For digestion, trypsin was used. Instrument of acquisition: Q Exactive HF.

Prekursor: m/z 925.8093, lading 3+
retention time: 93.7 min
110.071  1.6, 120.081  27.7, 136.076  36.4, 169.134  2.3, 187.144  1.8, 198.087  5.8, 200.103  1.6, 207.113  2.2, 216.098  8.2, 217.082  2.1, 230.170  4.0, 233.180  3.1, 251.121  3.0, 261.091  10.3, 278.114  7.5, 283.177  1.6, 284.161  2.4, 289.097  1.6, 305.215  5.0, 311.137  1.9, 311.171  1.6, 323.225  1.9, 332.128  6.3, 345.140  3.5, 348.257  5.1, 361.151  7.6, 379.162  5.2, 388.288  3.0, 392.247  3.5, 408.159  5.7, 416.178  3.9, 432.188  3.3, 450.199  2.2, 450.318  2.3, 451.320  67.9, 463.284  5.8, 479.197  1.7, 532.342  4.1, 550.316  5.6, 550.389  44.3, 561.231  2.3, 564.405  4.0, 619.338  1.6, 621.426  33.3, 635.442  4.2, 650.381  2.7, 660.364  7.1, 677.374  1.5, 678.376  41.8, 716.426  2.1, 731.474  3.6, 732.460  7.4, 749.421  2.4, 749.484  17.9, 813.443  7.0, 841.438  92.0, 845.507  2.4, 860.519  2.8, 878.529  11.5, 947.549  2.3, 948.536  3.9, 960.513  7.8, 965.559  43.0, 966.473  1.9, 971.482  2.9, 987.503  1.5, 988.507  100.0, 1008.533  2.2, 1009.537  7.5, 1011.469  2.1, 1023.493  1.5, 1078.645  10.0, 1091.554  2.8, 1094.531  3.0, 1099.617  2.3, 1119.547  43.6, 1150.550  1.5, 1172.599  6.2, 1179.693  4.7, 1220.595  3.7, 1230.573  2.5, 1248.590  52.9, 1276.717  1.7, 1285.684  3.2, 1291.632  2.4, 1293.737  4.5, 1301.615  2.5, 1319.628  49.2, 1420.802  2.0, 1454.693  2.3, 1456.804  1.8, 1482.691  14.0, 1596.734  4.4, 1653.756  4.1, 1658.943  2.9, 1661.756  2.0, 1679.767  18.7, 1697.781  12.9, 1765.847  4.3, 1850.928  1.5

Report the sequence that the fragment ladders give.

The precursor at m/z 925.8093 with charge 3+ has a neutral mass of 2774.406 Da.

y-ion ladder, read starting at the C-terminus, from H2O plus a proton (19.018):
y1 451.320: +432.302 = K(+304.21)
y2 550.389: +99.069 = V
y3 621.426: +71.037 = A
y4 749.484: +128.058 = Q
y5 878.529: +129.045 = E
y6 965.559: +87.030 = S
y7 1078.645: +113.086 = L/I
y8 1179.693: +101.048 = T
y9 1293.737: +114.044 = N
y10 1456.804: +163.067 = Y
Step from the last y ion to MH+: 1318.61 = an open gap

Starting from a proton (1.007), the b series reads from the N-terminus:
b1 392.247: +391.240 = S with the terminal +304.21
b2 463.284: +71.037 = A
b3 550.316: +87.032 = S
b4 678.376: +128.060 = Q
b5 841.438: +163.062 = Y
b6 988.507: +147.069 = F
b7 1119.547: +131.040 = M
b8 1248.590: +129.043 = E
b9 1319.628: +71.038 = A
b10 1482.691: +163.063 = Y
b11 1596.734: +114.043 = N
b12 1697.781: +101.047 = T

Match = (tmtpro)-SASQYFMEAYNTISEQAVK(tmtpro), mass (calc.) = 2774.408 Da. Note that the steps do not separate L from I.

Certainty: 0.99
Fragment matches:
988.507: b6
841.438: b5
451.320: y1
1248.590: b8
1319.628: b9
550.389: y2
1119.547: b7
965.559: y6
678.376: b4
136.076: imm Y
621.426: y3
120.081: imm F
1679.767: b12-H2O
749.484: y4
1482.691: b10
1697.781: b12
878.529: y5
261.091: int ME
1078.645: y7
216.098: int SQ
960.513: a6
361.151: int SQY-H2O
278.114: int YN
732.460: y4-NH3
660.364: b4-H2O
813.443: a5
332.128: int MEA
463.284: b2
198.087: int SQ-H2O
408.159: int FME
550.316: b3
379.162: int SQY
305.215: tag ion
1179.693: y8
1293.737: y9
1596.734: b11
948.536: y6-NH3
416.178: int SEQA
1220.595: a8
731.474: y4-H2O
345.140: int SEQ
392.247: b1
971.482: b6-NH3
860.519: y5-H2O
1091.554: a7
650.381: a4
1301.615: b9-H2O
1230.573: b8-H2O
1291.632: a9
947.549: y6-H2O
1454.693: a10
450.199: int ASQY
217.082: int SE
311.137: int YF
1456.804: y10
1276.717: y9-NH3
479.197: int FMEA
200.103: int QA